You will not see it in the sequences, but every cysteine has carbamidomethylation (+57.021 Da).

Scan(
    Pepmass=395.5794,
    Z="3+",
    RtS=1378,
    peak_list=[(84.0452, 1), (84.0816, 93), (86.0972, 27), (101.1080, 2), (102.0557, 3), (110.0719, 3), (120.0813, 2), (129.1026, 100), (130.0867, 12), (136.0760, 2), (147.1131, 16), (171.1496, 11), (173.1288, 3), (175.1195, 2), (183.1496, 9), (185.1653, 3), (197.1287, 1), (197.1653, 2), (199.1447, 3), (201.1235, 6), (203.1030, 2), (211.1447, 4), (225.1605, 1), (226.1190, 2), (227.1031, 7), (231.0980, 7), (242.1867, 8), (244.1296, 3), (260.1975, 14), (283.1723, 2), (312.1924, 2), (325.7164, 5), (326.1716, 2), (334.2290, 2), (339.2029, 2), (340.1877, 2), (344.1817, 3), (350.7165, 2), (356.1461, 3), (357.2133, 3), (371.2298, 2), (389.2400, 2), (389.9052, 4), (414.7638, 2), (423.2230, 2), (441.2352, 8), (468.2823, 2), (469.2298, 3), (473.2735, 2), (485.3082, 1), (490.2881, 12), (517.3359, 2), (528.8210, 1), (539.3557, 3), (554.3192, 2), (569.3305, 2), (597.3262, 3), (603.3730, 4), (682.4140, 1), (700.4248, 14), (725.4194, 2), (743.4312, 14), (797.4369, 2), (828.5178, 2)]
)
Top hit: KDIKPITEIK (confidence 99%)
Chemical formula: C54H97N13O16; Share of listed intensity explained: 78%; Bond coverage: 9 of 9; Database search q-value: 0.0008; Specificity: one end was not made by the enzyme; Stretches of unproven order: none
Identified fragments: 84.0452 [imm(E-H2O)] | 84.0816 [imm(K-NH3)] | 86.0972 [imm(L/I)] | 101.1080 [a1] | 102.0557 [imm(E)] | 129.1026 [y1-H2O] | 130.0867 [y1-NH3] | 147.1131 [y1] | 226.1190 [b2-H2O] | 227.1031 [b2-NH3] | 242.1867 [y2-H2O] | 244.1296 [b2] | 260.1975 [y2] | 283.1723 [b5-NH3++] | 312.1924 [int. PIT] | 326.1716 [int. ITE-H2O] | 339.2029 [b3-H2O] | 340.1877 [b3-NH3] | 344.1817 [int. ITE] | 350.7165 [y6++] | 357.2133 [b3] | 371.2298 [y3-H2O] | 389.2400 [y3] | 389.9052 [prec-NH3+++] | 414.7638 [y7++] | 441.2352 [int. PITE] | 468.2823 [b4-NH3] | 485.3082 [b4] | 490.2881 [y4] | 528.8210 [y9++] | 554.3192 [int. PITEI] | 603.3730 [y5] | 682.4140 [y6-H2O] | 700.4248 [y6] | 828.5178 [y7]

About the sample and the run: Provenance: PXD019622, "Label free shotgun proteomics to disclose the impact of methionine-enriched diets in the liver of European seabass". The sample was prepared from Dicentrarchus labrax. Enzyme used for proteolysis: trypsin. Recorded on Q Exactive.